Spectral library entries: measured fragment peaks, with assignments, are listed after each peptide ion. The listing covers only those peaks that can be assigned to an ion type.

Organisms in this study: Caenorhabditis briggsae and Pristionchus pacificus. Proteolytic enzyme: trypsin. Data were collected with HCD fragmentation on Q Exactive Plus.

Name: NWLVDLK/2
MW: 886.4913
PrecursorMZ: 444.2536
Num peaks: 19
72.082 8 imm. V
84.081 11 imm. K-NH3
86.097 37 imm. L/I
87.056 23 a1
88.040 27 imm. D
129.102 27 y1-H2O
130.086 11 y1-NH3
147.113 36 y1
159.092 27 imm. W
260.197 86 y2
273.135 100 a2
284.102 15 b2-NH3
301.130 27 b2
328.187 19 internal LVD
375.224 24 y3
378.719 14 y6-NH3 2+
414.214 12 b3
474.293 38 y4
587.377 79 y5
Conf.: 0.99

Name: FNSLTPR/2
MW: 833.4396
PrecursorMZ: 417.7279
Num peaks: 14
70.066 7 imm. P
86.097 100 imm. L/I
120.081 87 imm. F
173.129 11 internal SL-CO
175.119 13 y1
201.123 9 internal SL
245.092 7 b2-NH3
262.119 13 b2
272.172 8 y2
373.219 14 y3
486.308 6 y4
573.337 29 y5
670.352 6 y6-NH3
687.379 11 y6
Conf.: 0.99

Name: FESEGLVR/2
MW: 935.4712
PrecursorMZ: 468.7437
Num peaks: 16
72.082 11 imm. V
86.097 42 imm. L/I
102.055 8 imm. E
120.081 100 imm. F
143.118 9 internal GL-CO
171.113 3 internal GL
175.119 11 y1
217.082 3 internal ES
249.124 62 a2
274.188 3 y2
277.119 27 b2
444.293 14 y4
573.338 7 y5
660.368 72 y6
771.405 5 y7-H2O
789.411 14 y7
Conf.: 0.99

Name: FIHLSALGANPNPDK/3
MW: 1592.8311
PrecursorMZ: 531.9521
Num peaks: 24
110.072 11 imm. H
120.081 20 imm. F
129.066 10 internal GA
129.102 13 y1-H2O
147.113 14 y1
186.087 11 internal AN
212.103 23 internal NP
243.109 10 internal GAN
251.151 8 internal IH
285.648 39 y5 2+
342.670 11 y6 2+
359.193 64 y3
398.220 22 b3
473.238 14 y4
511.305 15 b4
570.289 100 y5
598.336 13 b5
651.363 30 b6-H2O
669.373 38 b6
684.330 33 y6
782.458 18 b7
812.388 33 y8
839.479 48 b8
910.516 21 b9
Conf.: 0.99

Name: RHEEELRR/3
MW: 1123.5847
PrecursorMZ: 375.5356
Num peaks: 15
86.097 23 imm. L/I
102.055 16 imm. E
110.072 29 imm. H
112.087 19 imm. R-NH3
175.119 32 y1
222.656 100 y3 2+
287.177 32 y4 2+
351.699 24 y5 2+
369.861 97 precursor-NH3 3+
423.213 16 b3
475.744 20 b7 2+
476.238 20 y7-NH3 2+
484.749 28 y7 2+
552.251 14 b4
681.294 34 b5
Conf.: 0.95